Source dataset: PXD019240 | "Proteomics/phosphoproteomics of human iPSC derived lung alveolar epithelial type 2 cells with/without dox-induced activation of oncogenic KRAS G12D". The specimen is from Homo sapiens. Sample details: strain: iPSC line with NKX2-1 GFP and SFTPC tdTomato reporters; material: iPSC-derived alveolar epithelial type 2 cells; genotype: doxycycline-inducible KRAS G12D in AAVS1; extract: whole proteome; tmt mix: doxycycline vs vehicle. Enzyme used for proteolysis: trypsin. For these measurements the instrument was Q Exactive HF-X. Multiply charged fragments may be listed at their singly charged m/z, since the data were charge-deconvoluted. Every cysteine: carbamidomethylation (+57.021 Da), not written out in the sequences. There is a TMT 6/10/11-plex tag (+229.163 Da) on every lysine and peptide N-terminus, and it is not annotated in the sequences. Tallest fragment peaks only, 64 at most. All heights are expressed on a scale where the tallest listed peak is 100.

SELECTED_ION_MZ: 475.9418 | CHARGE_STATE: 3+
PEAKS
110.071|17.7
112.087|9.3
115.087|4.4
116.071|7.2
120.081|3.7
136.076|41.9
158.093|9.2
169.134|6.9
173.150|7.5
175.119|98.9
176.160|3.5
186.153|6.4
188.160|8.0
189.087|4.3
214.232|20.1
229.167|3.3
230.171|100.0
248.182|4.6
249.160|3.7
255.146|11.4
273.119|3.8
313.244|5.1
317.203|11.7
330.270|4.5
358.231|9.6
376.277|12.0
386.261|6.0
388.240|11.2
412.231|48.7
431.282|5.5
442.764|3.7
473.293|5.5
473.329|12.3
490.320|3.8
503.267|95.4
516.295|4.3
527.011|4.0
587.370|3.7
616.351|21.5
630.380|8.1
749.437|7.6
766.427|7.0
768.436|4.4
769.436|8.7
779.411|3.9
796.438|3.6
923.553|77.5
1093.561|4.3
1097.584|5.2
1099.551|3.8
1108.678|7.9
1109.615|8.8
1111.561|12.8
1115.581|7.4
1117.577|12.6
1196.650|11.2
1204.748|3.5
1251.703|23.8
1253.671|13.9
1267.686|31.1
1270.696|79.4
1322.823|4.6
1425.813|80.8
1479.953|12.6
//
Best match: SADLYKDR
Reliability: 98%
Modifications: only the fixed ones; Molecular formula: C57[13C]8H106N14[15N]2O19; Calculated monoisotopic mass: 1424.8029 Da; Error: +0.5 ppm; Share of listed intensity explained: 56%; Bonds covered: 6 of 7; Protein: Kinetochore protein Spc25 (SPC25, Q9HBM1); Location: 134-141; Taxon: Homo sapiens; Precursor neutral mass: 1424.804 Da; Stretches of unproven order: K6-D7
Assignments: 112.087 immonium R-17 | 136.076 immonium Y | 158.093 y1-17 | 175.119 y1 | 230.171 cleaved tag | 273.119 y2-17 | 317.203 b1 | 388.240 b2 | 503.267 b3 | 616.351 b4 | 630.380 y3-17 | 749.437 DLYK internal | 779.411 b5 | 923.553 y5 | 1109.615 y7 | 1251.703 b7 | 1425.813 precursor